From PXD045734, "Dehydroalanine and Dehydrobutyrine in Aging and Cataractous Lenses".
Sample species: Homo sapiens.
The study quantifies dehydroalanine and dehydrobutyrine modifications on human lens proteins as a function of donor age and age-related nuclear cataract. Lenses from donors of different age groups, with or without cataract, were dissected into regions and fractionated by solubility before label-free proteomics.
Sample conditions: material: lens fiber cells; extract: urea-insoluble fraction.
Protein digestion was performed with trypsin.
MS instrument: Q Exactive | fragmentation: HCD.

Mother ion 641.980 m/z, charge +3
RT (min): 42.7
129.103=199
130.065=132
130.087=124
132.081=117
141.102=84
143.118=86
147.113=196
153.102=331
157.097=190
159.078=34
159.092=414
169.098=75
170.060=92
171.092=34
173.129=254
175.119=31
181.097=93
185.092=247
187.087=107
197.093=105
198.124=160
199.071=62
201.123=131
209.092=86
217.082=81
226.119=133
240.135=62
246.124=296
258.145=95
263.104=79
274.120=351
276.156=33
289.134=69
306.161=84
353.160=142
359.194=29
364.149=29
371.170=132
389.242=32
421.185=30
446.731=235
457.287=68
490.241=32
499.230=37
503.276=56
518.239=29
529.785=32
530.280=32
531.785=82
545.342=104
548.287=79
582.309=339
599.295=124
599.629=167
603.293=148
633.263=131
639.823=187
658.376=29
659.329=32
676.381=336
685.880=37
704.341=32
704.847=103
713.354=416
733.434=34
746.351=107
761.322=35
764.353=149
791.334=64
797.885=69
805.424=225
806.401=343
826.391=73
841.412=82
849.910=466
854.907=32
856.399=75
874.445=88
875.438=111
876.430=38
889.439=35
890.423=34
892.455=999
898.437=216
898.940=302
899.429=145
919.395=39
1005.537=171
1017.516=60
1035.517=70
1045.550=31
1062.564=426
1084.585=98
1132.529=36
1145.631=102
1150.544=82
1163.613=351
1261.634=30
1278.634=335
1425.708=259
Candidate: [+57.0215]-APSWFDTGLSEMRLEK
Certainty: medium, 70%
Alternatives: anything else, very low, 30%
Measured neutral mass: 1922.918 Da
Peak annotations:
| m/z | ion |
|---|---|
| 892.455 | y7 |
| 849.910 | y14 2+ |
| 1062.564 | y9 |
| 713.354 | y12 2+ |
| 159.092 | imm. W |
| 1163.613 | y10 |
| 274.120 | int SW |
| 806.401 | y13 2+ |
| 582.309 | y10 2+ |
| 676.381 | y5 |
| 1278.634 | y11 |
| 898.940 | y15 2+ isotope |
| 246.124 | int SW-CO |
| 1425.708 | y12 |
| 173.129 | int LS-CO |
| 185.092 | int PS |
| 446.731 | y7 2+ |
| 805.424 | y6 |
| 898.437 | y15 2+ |
| 129.103 | y1-H2O |
| 147.113 | y1 |
| 157.097 | int PS-CO |
| 639.823 | y11 2+ |
| 1005.537 | y8 |
| 599.629 | y15 3+ isotope |
| 198.124 | a2 |
| 353.160 | int PSW-H2O |
| 226.119 | b2 |
| 371.170 | int PSW |
| 201.123 | int LS |
| 633.263 | int PSWFD |
| 599.295 | y15 3+ |
| 130.087 | y1-NH3 |
| 875.438 | y7-NH3 |
| 545.342 | y4 |
| 704.847 | y12-NH3 2+ |
| 258.145 | y2-H2O |
| 874.445 | y7-H2O |
| 531.785 | y9 2+ |
| 217.082 | int DT |
| 263.104 | int FD |
| 797.885 | y13-NH3 2+ |
| 199.071 | int DT-H2O |
| 503.276 | y8 2+ |
| 919.395 | b8 |
| 499.230 | b4 |
| 889.439 | y15-H2O 2+ |
| 761.322 | b6 |
| 159.078 | int TG |
| 276.156 | y2 |
| 389.242 | y3 |
| 421.185 | int SWF |
| 359.194 | int TGLS |
| 518.239 | int PSWF |
| 364.149 | int FDT |
| 658.376 | y5-H2O |